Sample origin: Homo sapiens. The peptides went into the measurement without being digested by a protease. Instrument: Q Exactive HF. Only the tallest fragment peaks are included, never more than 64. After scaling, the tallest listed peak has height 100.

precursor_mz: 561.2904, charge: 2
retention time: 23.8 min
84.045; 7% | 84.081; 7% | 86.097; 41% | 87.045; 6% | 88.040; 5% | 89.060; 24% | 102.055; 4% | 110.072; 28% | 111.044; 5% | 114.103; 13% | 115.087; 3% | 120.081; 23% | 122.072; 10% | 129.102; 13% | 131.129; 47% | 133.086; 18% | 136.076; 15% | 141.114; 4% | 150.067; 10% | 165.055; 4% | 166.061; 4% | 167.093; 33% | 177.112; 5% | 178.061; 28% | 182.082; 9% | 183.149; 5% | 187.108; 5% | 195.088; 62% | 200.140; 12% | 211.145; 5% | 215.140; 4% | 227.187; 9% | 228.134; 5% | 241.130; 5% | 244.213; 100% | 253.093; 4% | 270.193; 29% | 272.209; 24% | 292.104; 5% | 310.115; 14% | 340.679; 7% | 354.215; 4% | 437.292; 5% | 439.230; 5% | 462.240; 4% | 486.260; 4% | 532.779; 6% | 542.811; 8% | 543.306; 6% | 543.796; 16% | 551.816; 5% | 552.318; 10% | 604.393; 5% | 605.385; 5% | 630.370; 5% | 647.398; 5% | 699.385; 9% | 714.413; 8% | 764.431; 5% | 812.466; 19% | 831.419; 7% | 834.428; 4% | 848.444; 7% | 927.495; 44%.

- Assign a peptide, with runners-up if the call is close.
  GHDITRLFY [0.99]

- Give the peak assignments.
  195.088  b2
927.495  y7
86.097  imm. L/I
167.093  a2
110.072  imm. H
120.081  imm. F
812.466  y6
136.076  imm. Y
310.115  b3
182.082  y1
699.385  y5
340.679  b6^2+
532.779  y8^2+
292.104  b3-H2O
88.040  imm. D
462.240  b8-NH3^2+

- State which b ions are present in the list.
  b2, b3 and b6.